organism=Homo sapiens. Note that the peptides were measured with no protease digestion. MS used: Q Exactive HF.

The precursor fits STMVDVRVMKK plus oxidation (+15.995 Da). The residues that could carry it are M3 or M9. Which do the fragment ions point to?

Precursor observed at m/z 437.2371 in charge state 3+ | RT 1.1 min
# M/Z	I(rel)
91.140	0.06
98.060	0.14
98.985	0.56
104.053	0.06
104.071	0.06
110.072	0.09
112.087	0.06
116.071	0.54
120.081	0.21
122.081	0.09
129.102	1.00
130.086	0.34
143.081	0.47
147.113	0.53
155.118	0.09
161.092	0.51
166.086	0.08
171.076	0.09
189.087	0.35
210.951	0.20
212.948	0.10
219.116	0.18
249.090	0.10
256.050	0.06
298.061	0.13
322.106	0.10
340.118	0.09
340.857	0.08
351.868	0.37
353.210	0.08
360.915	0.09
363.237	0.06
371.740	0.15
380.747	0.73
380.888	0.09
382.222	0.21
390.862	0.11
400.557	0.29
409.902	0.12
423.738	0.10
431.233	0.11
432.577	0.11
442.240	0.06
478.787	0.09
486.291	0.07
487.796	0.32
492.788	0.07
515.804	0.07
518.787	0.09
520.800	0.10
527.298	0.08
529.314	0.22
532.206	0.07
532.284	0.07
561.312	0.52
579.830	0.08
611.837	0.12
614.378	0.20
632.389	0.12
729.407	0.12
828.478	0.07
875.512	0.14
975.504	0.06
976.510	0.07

Site = M3; peptide = STM(+15.99)VDVRVMKK. Supporting ion data: y6++ at 380.747, y8++ at 487.796 and y7 at 875.512. Fit: M3, not M9.

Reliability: 0.99
Labelled peaks:
| m/z | ion |
|---|---|
| 104.053 | imm M |
| 112.087 | imm R-NH3 |
| 129.102 | y1-H2O |
| 130.086 | y1-NH3 |
| 147.113 | y1 |
| 161.092 | a2 |
| 171.076 | b2-H2O |
| 189.087 | b2 |
| 380.747 | y6++ |
| 431.233 | p-H2O+++ |
| 478.787 | y8-H2O++ |
| 487.796 | y8++ |
| 529.314 | y9-CH4SO++ |
| 532.206 | b5-H2O |
| 561.312 | y9++ |
| 611.837 | y10++ |
| 875.512 | y7 |